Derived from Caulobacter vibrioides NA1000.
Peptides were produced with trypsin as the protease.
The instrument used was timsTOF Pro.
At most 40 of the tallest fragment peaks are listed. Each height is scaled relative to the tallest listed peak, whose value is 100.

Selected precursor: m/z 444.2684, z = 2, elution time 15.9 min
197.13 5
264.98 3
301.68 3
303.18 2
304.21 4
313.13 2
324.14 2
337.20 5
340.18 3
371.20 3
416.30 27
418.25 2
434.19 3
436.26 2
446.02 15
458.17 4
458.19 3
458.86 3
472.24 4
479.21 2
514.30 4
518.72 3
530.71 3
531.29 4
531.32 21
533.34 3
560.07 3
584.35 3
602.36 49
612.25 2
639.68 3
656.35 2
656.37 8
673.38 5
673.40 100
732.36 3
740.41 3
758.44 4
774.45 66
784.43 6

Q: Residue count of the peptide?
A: 8 residues in total.

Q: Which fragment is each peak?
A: 416.30 -> y3 +LKR | 531.32 -> y4 +D | 602.36 -> y5 +A | 301.68 -> y5²⁺ | 673.40 -> y6 +A | 337.20 -> y6²⁺ | 774.45 -> y7 +T | 472.24 -> b5 | 514.30 -> y4-NH3 | 584.35 -> y5-H2O | 656.37 -> y6-NH3 | 197.13 -> b2-H2O

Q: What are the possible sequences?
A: LTAADLKR
Chance of being right: 99%

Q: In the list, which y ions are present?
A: y3, y4, y5, y6 and y7.

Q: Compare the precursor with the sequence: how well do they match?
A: The deviation from the calculated m/z of 444.2691 is -1.5 ppm.